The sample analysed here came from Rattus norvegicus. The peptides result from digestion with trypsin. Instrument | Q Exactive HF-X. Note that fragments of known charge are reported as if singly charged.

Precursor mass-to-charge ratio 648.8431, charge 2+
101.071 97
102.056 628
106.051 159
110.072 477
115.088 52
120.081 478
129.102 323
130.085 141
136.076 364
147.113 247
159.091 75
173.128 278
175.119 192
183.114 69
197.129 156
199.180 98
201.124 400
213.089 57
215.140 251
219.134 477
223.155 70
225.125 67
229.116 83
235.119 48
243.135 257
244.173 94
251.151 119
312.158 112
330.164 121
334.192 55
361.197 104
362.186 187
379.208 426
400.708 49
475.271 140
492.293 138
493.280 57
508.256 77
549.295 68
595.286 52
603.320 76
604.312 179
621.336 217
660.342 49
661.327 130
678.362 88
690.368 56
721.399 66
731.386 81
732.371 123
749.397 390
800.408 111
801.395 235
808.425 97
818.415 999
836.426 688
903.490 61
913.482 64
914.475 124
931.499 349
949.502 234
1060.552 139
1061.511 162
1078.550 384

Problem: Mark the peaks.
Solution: 106.051 y1, 219.134 y2, 379.208 b3, 492.293 b4, 621.336 b5, 678.362 b6, 749.397 b7, 836.426 b8, 949.502 b9, 1078.550 b10, 201.124 y2-H2O, 330.164 y3-H2O, 225.125 b2-NH3, 361.197 b3-H2O, 362.186 b3-NH3, 475.271 b4-NH3, 603.320 b5-H2O, 604.312 b5-NH3, 660.342 b6-H2O, 661.327 b6-NH3, 731.386 b7-H2O, 732.371 b7-NH3, 818.415 b8-H2O, 931.499 b9-H2O, 1060.552 b10-H2O, 1061.511 b10-NH3, 101.071 a1, 721.399 a7, 215.140 internal IE-CO, 223.155 internal LH-CO, 243.135 internal IE, 251.151 internal LH, 493.280 internal LHIE, 102.056 immonium E, 110.072 immonium H

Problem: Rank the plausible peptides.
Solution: QLHIEGASLELS, 99%

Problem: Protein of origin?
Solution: Myosin-10 (Myh10, Q9JLT0), residues 1945 to 1956 (not unique: other genes encoding it, 1).